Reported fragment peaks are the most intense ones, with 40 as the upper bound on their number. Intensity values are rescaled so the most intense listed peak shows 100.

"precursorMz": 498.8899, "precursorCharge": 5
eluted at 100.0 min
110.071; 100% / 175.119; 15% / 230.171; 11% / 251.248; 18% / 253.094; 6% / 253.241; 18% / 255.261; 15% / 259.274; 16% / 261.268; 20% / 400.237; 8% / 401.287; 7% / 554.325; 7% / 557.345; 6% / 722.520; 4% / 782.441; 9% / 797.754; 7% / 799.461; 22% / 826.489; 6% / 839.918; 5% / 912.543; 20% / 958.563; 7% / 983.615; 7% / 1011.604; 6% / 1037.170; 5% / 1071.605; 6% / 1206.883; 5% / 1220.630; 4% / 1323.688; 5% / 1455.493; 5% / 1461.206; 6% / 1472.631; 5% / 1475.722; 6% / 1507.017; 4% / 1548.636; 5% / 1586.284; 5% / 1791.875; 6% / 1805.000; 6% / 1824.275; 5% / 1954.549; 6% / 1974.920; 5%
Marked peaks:
m/z 175.119: y1+ +R
m/z 401.287: y3+ +LI
m/z 557.345: y7++
m/z 799.461: b5+
m/z 400.237: b5++
m/z 912.543: b6+ +L
m/z 1011.604: b7+ +V
m/z 554.325: b3-NH3+
m/z 782.441: b5-NH3+
m/z 983.615: a7+
m/z 253.094: internal HD
m/z 826.489: internal PEK(+229.16)EL
m/z 110.071: Imm-H
m/z 230.171: intact tag
Potential peptides:
  (+229.16)-RQGIDLVHDNPEK(+229.16)ELIR	fairly high, 90%
Mods: a TMT 6/10/11-plex tag on the N-terminus and a TMT 6/10/11-plex tag on K13 | Molecular formula: C103[13C]8H186N30[15N]2O32 | Theoretical neutral mass: 2489.4120 Da | Precursor error: +0.4 ppm | Matched intensity: 54% | Bonds covered: 6 of 16 | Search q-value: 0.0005 | Organism: Mytilus galloprovincialis | Observed mass: 2489.413 Da | Order not shown by the fragments: R1-D5, H8-N10, P11-E14

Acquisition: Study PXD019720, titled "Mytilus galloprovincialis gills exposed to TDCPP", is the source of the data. Taxonomy: Mytilus galloprovincialis. The sample: run type: fraction series; material: gills; mixed conditions: control, solvent control (acetone) and TDCPP 10 µg/L at 7 and 28 days; extract: high pH reversed-phase peptide fraction; fraction: fraction 4. Protease for the digest: trypsin. These spectra were measured on LTQ Orbitrap Elite.